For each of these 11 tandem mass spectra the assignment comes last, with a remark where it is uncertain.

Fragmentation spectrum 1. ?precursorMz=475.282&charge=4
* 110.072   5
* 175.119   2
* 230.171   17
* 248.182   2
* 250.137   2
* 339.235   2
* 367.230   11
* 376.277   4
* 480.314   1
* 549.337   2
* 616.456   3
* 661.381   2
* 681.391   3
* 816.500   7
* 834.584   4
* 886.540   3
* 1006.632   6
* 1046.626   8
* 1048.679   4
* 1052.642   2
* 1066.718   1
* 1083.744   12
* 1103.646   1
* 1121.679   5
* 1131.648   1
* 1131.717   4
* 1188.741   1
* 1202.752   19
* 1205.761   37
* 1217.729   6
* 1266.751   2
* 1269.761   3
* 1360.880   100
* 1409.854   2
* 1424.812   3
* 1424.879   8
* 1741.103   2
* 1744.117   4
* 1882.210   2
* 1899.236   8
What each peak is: 376.277: y1; 834.584: y3; 1006.632: y5; 1217.729: y7; 367.230: b1; 480.314: b2; 681.391: b4; 1103.646: y6-NH3; 549.337: b3-H2O; 339.235: a1; 110.072: H immonium; 230.171: intact tag
Peptide call: (+229.16)-HISNPNGDK(+229.16)TK(+229.16)
Confidence: very likely, 90%
Molecular formula: C74[13C]12H143N20[15N]3O24
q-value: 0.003
Organism: Homo sapiens
Termini: one end was not made by the enzyme
Order not fixed by the main ion series: S3-N4, P5-N6, G7-D8, K9-T10

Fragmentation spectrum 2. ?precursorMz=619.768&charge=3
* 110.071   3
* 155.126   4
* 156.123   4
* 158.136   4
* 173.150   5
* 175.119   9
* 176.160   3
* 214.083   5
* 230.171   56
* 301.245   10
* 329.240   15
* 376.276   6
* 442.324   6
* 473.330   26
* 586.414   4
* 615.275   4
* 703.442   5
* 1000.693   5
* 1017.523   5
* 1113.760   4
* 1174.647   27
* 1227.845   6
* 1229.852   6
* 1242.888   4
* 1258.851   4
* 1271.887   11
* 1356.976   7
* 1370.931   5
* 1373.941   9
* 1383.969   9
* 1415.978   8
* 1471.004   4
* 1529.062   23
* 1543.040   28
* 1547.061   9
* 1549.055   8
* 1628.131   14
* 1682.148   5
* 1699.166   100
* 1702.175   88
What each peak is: 376.276: y1; 473.330: y2; 586.414: y3; 1000.693: y5; 329.240: b1; 442.324: b2; 1383.969: b7; 301.245: a1; 230.171: intact tag
Peptide call: (+229.16)-VLGK(+229.16)GK(+229.16)LPK(+229.16) as its M+1 isotope
Confidence: very likely, 90%
Molecular formula: C76[13C]16H162N16[15N]4O18
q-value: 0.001
Organism: Homo sapiens
Order not fixed by the main ion series: G3-K4, G5-K6

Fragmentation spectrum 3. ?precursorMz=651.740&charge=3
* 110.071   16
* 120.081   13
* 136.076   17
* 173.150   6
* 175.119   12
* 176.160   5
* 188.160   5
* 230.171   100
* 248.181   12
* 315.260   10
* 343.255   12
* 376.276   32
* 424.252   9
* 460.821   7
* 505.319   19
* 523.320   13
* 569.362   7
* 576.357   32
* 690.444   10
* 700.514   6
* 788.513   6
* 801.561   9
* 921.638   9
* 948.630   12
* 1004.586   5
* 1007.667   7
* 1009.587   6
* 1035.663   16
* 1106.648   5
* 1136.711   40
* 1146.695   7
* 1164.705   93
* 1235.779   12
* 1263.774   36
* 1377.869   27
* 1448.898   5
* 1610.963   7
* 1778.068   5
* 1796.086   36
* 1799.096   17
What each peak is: 376.276: y1; 505.319: y2; 576.357: y3; 788.513: y5; 1004.586: y7; 343.255: b1; 700.514: b2; 801.561: b3; 948.630: b4; 1035.663: b5; 1164.705: b6; 1263.774: b7; 1146.695: b6-H2O; 315.260: a1; 1007.667: a5; 1136.711: a6; 1235.779: a7; 120.081: F immonium; 230.171: intact tag
Peptide call: (+229.16)-IK(+229.16)TFSEVLAEK(+229.16) as its M+1 isotope
Confidence: near certain, 99%
Molecular formula: C82[13C]12H157N16[15N]3O24
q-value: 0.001
Organism: Homo sapiens
Order not fixed by the main ion series: none

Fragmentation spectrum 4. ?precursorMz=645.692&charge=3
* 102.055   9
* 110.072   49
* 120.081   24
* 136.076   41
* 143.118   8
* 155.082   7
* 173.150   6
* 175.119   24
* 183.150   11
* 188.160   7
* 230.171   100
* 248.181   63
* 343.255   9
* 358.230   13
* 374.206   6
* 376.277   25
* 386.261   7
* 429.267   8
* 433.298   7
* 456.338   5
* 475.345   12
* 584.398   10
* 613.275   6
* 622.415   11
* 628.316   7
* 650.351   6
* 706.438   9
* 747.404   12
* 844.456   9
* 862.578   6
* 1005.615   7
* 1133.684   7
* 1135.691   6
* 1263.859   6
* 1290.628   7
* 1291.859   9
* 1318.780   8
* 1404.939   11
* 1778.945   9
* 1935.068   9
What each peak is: 175.119: y1; 1005.615: b5; 1318.780: b8; 102.055: E immonium; 120.081: F immonium; 136.076: Y immonium; 230.171: intact tag
Peptide call: (+229.16)-FVGK(+229.16)DLAEFYMR as its M+1 isotope
Confidence: toss-up, 40%
Other possibilities: something else, toss-up, 60%

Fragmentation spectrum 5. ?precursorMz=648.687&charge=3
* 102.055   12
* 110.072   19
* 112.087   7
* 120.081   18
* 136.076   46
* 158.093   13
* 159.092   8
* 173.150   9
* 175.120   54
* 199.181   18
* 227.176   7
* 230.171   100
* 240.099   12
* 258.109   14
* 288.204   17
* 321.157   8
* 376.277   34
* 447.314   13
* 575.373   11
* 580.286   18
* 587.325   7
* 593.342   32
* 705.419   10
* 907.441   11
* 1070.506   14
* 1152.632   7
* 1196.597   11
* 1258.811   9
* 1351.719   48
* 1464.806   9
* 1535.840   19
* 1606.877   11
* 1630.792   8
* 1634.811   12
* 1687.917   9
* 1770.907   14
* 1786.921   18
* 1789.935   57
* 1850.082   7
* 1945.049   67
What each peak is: 175.120: y1; 593.342: y5; 587.325: b2; 1351.719: b6; 1464.806: b7; 1535.840: b8; 1606.877: b9; 158.093: y1-NH3; 321.157: y2-NH3; 102.055: E immonium; 112.087: R-NH3 immonium; 136.076: Y immonium; 230.171: intact tag
Peptide call: (+229.16)-EK(+100.02)YEK(+229.16)DIAAYR
Confidence: very likely, 90%
Molecular formula: C82[13C]8H140N18[15N]2O27
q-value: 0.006
Order not fixed by the main ion series: E1-K2, Y3-D6

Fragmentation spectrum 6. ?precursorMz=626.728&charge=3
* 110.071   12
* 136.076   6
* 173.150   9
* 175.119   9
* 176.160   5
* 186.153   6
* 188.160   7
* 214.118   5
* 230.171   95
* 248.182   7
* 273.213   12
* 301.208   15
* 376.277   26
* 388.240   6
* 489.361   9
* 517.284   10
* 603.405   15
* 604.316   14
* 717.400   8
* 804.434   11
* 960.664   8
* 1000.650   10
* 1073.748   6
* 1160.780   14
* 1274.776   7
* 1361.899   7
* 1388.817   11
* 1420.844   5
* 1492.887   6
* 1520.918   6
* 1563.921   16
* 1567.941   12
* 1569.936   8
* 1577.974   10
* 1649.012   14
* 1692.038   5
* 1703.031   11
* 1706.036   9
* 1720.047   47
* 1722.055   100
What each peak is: 376.277: y1; 489.361: y2; 603.405: y3; 960.664: y4; 1073.748: y5; 1160.780: y6; 301.208: b1; 388.240: b2; 517.284: b3; 604.316: b4; 717.400: b5; 804.434: b6; 1274.776: b8; 1388.817: b9; 273.213: a1; 230.171: intact tag
Peptide call: (+229.16)-ASESISLK(+229.16)NLK(+229.16) as its M+1 isotope
Confidence: near certain, 99%
Molecular formula: C75[13C]12H152N17[15N]3O24
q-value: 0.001
Organism: Homo sapiens
Order not fixed by the main ion series: none

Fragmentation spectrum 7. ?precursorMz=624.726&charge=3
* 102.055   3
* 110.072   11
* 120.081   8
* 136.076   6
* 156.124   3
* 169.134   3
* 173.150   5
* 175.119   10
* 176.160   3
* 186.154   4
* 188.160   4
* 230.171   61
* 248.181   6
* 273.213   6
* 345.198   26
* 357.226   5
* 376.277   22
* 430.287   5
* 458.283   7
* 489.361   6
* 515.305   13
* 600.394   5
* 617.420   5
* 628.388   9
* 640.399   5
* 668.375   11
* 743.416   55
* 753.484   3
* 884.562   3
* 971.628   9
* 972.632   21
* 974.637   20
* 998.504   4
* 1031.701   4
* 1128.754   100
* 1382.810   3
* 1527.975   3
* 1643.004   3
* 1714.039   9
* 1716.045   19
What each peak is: 376.277: y1; 489.361: y2; 617.420: y3; 1031.701: y5; 1128.754: y6; 345.198: b1; 458.283: b2; 515.305: b3; 628.388: b4; 743.416: b5; 1382.810: b9; 600.394: y3-NH3; 430.287: a2; 640.399: internal-PGK(+229.16)Q; 753.484: internal-PGK(+229.16)QI; 230.171: intact tag
Peptide call: (+229.16)-DLGLDPGK(+229.16)QIK(+229.16) as its M+1 isotope
Confidence: near certain, 99%
Molecular formula: C76[13C]12H150N17[15N]3O23
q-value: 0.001
Organism: Homo sapiens
Order not fixed by the main ion series: G7-K8

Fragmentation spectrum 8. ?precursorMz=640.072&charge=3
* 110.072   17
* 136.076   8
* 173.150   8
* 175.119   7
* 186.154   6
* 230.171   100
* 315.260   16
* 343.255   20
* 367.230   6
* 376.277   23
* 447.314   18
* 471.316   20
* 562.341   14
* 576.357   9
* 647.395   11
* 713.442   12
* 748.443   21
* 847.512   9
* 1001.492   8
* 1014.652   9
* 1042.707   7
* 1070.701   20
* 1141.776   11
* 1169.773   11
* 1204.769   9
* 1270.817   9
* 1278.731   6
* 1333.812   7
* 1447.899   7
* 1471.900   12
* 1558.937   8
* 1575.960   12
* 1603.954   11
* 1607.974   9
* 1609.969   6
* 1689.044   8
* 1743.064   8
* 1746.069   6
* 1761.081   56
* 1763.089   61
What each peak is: 376.277: y1; 447.314: y2; 576.357: y3; 647.395: y4; 748.443: y5; 847.512: y6; 1204.769: y7; 1333.812: y8; 343.255: b1; 471.316: b2; 713.442: b4; 1070.701: b5; 1169.773: b6; 1270.817: b7; 315.260: a1; 1042.707: a5; 1141.776: a6; 230.171: intact tag
Peptide call: (+229.16)-LQLEK(+229.16)VTAEAK(+229.16) as its M+1 isotope
Confidence: near certain, 99%
Molecular formula: C78[13C]12H156N17[15N]3O24
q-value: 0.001
Order not fixed by the main ion series: none

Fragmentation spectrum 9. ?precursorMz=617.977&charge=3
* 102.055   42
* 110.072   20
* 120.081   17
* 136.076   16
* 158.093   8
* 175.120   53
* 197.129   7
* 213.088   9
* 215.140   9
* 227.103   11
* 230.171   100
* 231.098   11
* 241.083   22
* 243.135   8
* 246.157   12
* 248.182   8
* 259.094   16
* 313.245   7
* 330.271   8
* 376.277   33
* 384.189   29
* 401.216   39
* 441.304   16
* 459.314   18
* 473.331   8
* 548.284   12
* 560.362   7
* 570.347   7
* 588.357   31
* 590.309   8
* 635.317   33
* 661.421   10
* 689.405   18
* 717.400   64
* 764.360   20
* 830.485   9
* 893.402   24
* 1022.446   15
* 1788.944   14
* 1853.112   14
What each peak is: 175.120: y1; 401.216: y3; 548.284: y4; 635.317: y5; 764.360: y6; 893.402: y7; 1022.446: y8; 459.314: b2; 588.357: b3; 717.400: b4; 830.485: b5; 158.093: y1-NH3; 384.189: y3-NH3; 441.304: b2-H2O; 570.347: b3-H2O; 330.271: a1; 560.362: a3; 689.405: a4; 213.088: internal-TE-H2O; 215.140: internal-EL-CO; 227.103: internal-PE; 231.098: internal-TE; 241.083: internal-EE-H2O; 243.135: internal-EL; 259.094: internal-EE; 102.055: E immonium; 120.081: F immonium; 230.171: intact tag
Peptide call: K(+229.16)TEELEEESFPER
Confidence: very likely, 85%
Other possibilities: (+229.16)-KTEELEEESFPER, long shot, 15%
The peaks do not settle the modification site.
Molecular formula: C77[13C]4H127N18[15N]O30
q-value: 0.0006
Organism: Homo sapiens
Order not fixed by the main ion series: K1-T2, P11-E12

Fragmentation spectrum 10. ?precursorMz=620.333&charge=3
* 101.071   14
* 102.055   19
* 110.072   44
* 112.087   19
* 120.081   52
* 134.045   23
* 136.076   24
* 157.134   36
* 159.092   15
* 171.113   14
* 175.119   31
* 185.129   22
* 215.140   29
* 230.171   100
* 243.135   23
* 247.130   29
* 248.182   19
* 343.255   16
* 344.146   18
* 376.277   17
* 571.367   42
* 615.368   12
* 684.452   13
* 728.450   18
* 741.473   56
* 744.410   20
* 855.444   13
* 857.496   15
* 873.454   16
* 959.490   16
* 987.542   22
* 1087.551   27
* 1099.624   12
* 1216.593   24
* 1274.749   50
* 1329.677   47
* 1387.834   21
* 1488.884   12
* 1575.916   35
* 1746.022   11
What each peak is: 134.045: y1; 247.130: y2; 873.454: y8; 243.135: b2; 728.450: b4; 857.496: b5; 1099.624: b7; 1329.677: b9; 855.444: y8-H2O; 215.140: a2; 344.146: internal-LDD; 615.368: internal-EQK(+229.16); 744.410: internal-EQK(+229.16)E; 101.071: Q immonium; 102.055: E immonium; 230.171: intact tag
Peptide call: IEQK(+229.16)EELDDVIALD
Confidence: near certain, 99%
Molecular formula: C78[13C]4H136N17[15N]O30
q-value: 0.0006
Organism: Homo sapiens
Order not fixed by the main ion series: I1-E2, Q3-K4, V10-A12

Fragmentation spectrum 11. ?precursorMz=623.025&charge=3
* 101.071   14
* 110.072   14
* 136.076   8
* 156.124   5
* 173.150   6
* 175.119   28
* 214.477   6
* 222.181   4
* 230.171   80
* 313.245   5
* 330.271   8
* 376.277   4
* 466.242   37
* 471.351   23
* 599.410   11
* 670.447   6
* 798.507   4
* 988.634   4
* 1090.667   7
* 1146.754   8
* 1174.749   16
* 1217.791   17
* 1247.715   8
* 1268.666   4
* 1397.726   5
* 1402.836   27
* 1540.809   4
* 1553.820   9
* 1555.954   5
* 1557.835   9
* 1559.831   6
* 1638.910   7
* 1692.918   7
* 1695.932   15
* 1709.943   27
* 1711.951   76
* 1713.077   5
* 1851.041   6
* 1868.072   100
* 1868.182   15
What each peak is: 175.119: y1; 466.242: y3; 1268.666: y8; 471.351: b2; 599.410: b3; 670.447: b4; 798.507: b5; 330.271: a1; 101.071: Q immonium; 136.076: Y immonium; 230.171: intact tag
Peptide call: K(+229.16)LQAQMK(+229.16)DYQR
Confidence: very likely, 85%
Other possibilities: something else, long shot, 15%
Molecular formula: C76[13C]8H141N21[15N]2O22S
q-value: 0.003
Organism: Homo sapiens
Order not fixed by the main ion series: K1-L2, M6-D8, Y9-Q10

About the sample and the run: Organism(s): Homo sapiens. Tryptic digestion, TMT 10-plex labelling of eight samples, pooling, basic reversed-phase HPLC into 12 fractions; each fraction analysed directly for proteome and after phosphopeptide enrichment; HCD on Q Exactive HF-X; MaxQuant/Andromeda peak lists. The peptides come from proteins digested with trypsin. Note that the instrument was Q Exactive HF-X. Fragment peaks have been charge-reduced to 1+ wherever their charge could be determined.